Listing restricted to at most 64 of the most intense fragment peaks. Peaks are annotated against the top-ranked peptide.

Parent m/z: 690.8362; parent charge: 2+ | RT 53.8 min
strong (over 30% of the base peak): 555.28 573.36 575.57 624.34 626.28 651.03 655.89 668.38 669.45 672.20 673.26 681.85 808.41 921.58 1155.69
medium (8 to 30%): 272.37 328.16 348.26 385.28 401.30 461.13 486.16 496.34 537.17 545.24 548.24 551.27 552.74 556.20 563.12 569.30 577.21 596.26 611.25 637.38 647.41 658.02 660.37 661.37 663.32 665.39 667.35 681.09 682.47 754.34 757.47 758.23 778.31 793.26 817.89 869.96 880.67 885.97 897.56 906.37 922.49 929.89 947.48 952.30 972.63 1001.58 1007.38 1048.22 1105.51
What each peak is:
496.34  y(4)
624.34  y(5) +Q
348.26  y(6)²⁺ +A
808.41  y(7) +I
921.58  y(8) +L
647.41  y(12)²⁺
573.36  b(6)
757.47  b(8) +IA
1105.51  b(11) +QYG
555.28  b(6)-H2O
668.38  b(7)-H2O
681.85  precursor-H2O²⁺
922.49  y(8) isotope
Ranked matches:
1) SADGELIAQYGEK: secure, 99%
Modified residues: none
Chemical formula: C59H93N15O23
Theoretical neutral mass: 1379.6569 Da
Precursor mass error: +0.7 ppm
Matched intensity: 26%
Backbone bonds with an ion: 7 of 12
Observed mass: 1379.658 Da
Cleavage: one end was not made by the enzyme
Order taken from the database: A2-E5, Y10-G11, E12-K13

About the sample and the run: Cleaved with trypsin. Note that fragmentation was by CID. Fragment masses are of low resolution, good to about 0.5 m/z.